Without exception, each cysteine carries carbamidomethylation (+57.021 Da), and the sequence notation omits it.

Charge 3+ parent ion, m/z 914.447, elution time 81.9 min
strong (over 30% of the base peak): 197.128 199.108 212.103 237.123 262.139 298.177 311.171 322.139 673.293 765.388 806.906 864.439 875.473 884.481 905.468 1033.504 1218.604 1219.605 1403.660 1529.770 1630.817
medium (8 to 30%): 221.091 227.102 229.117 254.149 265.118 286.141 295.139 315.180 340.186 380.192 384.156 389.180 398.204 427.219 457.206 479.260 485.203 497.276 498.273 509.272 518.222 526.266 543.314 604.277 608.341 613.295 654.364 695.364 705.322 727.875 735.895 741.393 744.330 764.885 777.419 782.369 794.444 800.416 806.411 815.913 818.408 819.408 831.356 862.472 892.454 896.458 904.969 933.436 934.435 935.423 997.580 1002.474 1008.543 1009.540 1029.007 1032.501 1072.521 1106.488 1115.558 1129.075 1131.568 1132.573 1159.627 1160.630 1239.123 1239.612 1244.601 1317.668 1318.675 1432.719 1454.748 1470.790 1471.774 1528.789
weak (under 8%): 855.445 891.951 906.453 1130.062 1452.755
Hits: {"TYGYLSPELWKPTVFQSAPYQEH": 0.99}
Mods: none
Elemental formula: C130H181N29O37
Calculated mass: 2740.3173 Da
Matched intensity: 19%
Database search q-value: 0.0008
Observed mass: 2740.319 Da
Peptide ends: one end was not made by the enzyme
Stretches of unproven order: T1-Y2, E8-K11, P12-V14, P19-H23
Fragment ions: a2 = 237.12, b2 = 265.12, b3 = 322.14, a4 = 457.21, b4 = 485.20, y5 = 673.29, y6 = 744.33, b7 = 782.37, y7 = 831.36, b15++ = 891.95, b15++ M+1 = 892.45, y17++ = 1029.01, y18++ = 1072.52, y9 = 1106.49, y19++ = 1129.08, y12 = 1403.66

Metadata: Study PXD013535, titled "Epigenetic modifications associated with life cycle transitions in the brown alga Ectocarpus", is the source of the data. Taxonomy: Ectocarpus siliculosus. Proteolytic enzyme: trypsin. Note that the data were acquired on Q Exactive HF-X with HCD fragmentation.